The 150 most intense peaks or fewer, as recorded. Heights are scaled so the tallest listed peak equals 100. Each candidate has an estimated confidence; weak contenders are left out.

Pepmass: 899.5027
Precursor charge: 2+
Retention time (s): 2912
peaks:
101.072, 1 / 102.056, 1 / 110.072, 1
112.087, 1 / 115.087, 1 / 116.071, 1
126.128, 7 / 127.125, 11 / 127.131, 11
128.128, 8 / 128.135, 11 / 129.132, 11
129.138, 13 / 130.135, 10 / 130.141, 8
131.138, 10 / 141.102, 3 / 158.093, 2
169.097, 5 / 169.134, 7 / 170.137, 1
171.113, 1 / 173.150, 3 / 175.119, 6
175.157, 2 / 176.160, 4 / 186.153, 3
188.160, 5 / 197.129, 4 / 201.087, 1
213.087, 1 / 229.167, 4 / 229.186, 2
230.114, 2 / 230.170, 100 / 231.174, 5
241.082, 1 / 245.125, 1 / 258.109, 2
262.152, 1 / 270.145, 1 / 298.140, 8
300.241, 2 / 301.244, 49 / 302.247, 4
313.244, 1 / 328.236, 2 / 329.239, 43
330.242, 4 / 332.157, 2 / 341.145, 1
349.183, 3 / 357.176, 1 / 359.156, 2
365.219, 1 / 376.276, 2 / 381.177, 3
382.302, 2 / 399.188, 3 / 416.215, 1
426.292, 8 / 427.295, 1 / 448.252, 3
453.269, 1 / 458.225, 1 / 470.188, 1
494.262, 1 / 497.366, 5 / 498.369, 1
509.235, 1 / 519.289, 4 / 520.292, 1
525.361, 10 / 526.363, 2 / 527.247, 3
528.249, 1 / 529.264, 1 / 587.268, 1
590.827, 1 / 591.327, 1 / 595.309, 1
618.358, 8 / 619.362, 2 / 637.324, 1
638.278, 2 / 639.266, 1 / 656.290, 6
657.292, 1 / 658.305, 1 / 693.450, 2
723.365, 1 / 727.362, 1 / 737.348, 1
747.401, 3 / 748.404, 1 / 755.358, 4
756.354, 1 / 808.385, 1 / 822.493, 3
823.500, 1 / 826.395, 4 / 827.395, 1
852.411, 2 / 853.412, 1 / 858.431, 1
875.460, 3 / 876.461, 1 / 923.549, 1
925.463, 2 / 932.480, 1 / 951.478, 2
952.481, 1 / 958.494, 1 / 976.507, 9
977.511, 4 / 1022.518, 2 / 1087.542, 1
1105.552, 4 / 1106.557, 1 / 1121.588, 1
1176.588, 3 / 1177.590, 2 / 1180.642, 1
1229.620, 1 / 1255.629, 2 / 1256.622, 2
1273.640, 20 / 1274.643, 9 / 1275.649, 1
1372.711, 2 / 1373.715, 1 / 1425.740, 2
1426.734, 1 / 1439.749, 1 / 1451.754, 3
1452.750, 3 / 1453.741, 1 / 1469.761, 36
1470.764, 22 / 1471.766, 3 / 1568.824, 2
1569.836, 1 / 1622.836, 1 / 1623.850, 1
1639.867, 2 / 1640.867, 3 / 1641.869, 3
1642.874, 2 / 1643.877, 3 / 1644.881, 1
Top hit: [+229.1629]-VPVPAETQEVAVSSR
Match confidence: secure, 99%
Theoretical neutral mass: 1796.9835 Da | Explained intensity: 86% | Bond coverage: 14 of 14 | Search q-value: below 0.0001 | Precursor neutral mass: 1796.991 Da | Order taken from the database: none
Ion assignments: y1 175.12, y2 262.15, y3 349.18, y4 448.25, y5 519.29, y6 618.36, y7 747.40, y8 875.46, y9 976.51, y10 1105.55, y11 1176.59, y12 1273.64, y12^2 637.32, y13 1372.71, y14 1469.76, b1 329.24, b2 426.29, b3 525.36, b5 693.45, b6 822.49, b7 923.55, b9 1180.64, y1-NH3 158.09, y2-NH3 245.13, y3-NH3 332.16, y8-NH3 858.43, y9-H2O 958.49, y10-H2O 1087.54, y12-H2O 1255.63, y14-H2O 1451.75, a1 301.24, a3 497.37, internal-PA-CO 141.10, internal-PA 169.10, internal-PV-CO 169.13, internal-VA 171.11, internal-PV 197.13, internal-AE 201.09, internal-TQ 230.11, internal-QE 258.11, internal-PAE 298.14, internal-ETQ-H2O 341.15, internal-QEV 357.18, internal-ETQ 359.16, internal-PVPA 365.22, internal-PAET 399.19, internal-TQEV 458.23, internal-PVPAE 494.26, internal-PAETQ 527.25, internal-PVPAET 595.31, internal-PAETQE 656.29, imm Q 101.07, imm E 102.06, imm R-NH3 112.09, tag ion 230.17, reporter 126.13, reporter 127.13, reporter 127.13, reporter 128.13, reporter 128.14, reporter 129.13, reporter 129.14, reporter 130.14, reporter 130.14, reporter 131.14, internal-PV-CO isotope 170.14, tag ion isotope 231.17, a1 isotope 302.25, b1 isotope 330.24, b2 isotope 427.30, a3 isotope 498.37, y5 isotope 520.29, b3 isotope 526.36, internal-PAETQ isotope 528.25, y6 isotope 619.36, internal-PAETQE isotope 657.29, y7 isotope 748.40, b6 isotope 823.50, y8 isotope 876.46, y9 isotope 977.51, y10 isotope 1106.56, y11 isotope 1177.59, y12-H2O isotope 1256.62, y12 isotope 1274.64, y12 2nd isotope 1275.65, y13 isotope 1373.72, y14-H2O isotope 1452.75, y14-H2O 2nd isotope 1453.74, y14 isotope 1470.76, y14 2nd isotope 1471.77

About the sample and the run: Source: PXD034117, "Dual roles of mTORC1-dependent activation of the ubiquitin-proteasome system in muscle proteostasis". The sample was sourced from Mus musculus. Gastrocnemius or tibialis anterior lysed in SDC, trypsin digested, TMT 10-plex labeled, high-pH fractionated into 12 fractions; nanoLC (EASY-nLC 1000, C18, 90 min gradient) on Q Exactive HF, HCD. Conditions of this sample: material: skeletal muscle. Proteins were cut into peptides with trypsin. Instrument for these spectra: Q Exactive HF.